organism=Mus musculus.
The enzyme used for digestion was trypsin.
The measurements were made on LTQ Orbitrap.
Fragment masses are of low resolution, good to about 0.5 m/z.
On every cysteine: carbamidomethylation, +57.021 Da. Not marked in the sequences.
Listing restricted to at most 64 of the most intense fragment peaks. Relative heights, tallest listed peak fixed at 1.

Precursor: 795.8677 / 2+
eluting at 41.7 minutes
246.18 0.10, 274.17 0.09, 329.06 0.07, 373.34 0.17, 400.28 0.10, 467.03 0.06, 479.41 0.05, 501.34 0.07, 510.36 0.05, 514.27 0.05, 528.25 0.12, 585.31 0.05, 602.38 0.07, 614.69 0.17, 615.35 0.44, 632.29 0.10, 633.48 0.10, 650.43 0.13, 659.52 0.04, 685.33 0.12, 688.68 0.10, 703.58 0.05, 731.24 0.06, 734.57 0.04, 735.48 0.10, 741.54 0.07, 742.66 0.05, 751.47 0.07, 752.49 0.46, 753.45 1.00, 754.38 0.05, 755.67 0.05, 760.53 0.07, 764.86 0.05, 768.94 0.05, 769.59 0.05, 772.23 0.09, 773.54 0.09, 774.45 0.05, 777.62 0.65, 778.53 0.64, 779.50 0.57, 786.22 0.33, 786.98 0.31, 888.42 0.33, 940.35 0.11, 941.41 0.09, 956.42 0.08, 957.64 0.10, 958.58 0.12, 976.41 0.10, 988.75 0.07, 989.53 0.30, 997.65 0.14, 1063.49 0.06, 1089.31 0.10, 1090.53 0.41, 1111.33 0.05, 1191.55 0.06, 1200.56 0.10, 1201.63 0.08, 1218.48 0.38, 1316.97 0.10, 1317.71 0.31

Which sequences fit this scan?
CIVQTTSWSQCSK[Label:13C(6)]
Posterior probability: 0.99
Competing matches: none in contention

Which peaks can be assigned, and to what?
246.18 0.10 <a2+>, 274.17 0.09 <b2+>, 329.06 0.07 <?>, 373.34 0.17 <b3+>, 400.28 0.10 <y3+>, 467.03 0.06 <?>, 479.41 0.05 <?>, 501.34 0.07 <b4+>, 510.36 0.05 <y4-H2O+>, 514.27 0.05 <?>, 528.25 0.12 <y4+>, 585.31 0.05 <b5-NH3+>, 602.38 0.07 <b5+>, 614.69 0.17 <?>, 615.35 0.44 <y5+>, 632.29 0.10 <?>, 633.48 0.10 <?>, 650.43 0.13 <y11-H2O++>, 659.52 0.04 <y11++>, 685.33 0.12 <b6-H2O+>, 688.68 0.10 <?>, 703.58 0.05 <b6+>, 731.24 0.06 <?>, 734.57 0.04 <?>, 735.48 0.10 <?>, 741.54 0.07 <?>, 742.66 0.05 <?>, 751.47 0.07 <?>, 752.49 0.46 <?>, 753.45 1.00 <?>, 754.38 0.05 <?>, 755.67 0.05 <?>, 760.53 0.07 <?>, 764.86 0.05 <?>, 768.94 0.05 <?>, 769.59 0.05 <?>, 772.23 0.09 <?>, 773.54 0.09 <?>, 774.45 0.05 <?>, 777.62 0.65 <?>, 778.53 0.64 <?>, 779.50 0.57 <?>, 786.22 0.33 <?>, 786.98 0.31 <?>, 888.42 0.33 <y7+>, 940.35 0.11 <?>, 941.41 0.09 <?>, 956.42 0.08 <?>, 957.64 0.10 <?>, 958.58 0.12 <b8-H2O+>, 976.41 0.10 <b8+>, 988.75 0.07 <?>, 989.53 0.30 <y8+>, 997.65 0.14 <?>, 1063.49 0.06 <b9+>, 1089.31 0.10 <?>, 1090.53 0.41 <y9+>, 1111.33 0.05 <?>, 1191.55 0.06 <b10+>, 1200.56 0.10 <y10-H2O+>, 1201.63 0.08 <?>, 1218.48 0.38 <y10+>, 1316.97 0.10 <?>, 1317.71 0.31 <y11+>

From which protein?
CCN family member 1 (Ccn1, P18406), residues 227 to 239.

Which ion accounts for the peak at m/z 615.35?
m/z 615.35 is labelled y5+, which refers to the last 5 residues (SQCSK), charge 1+.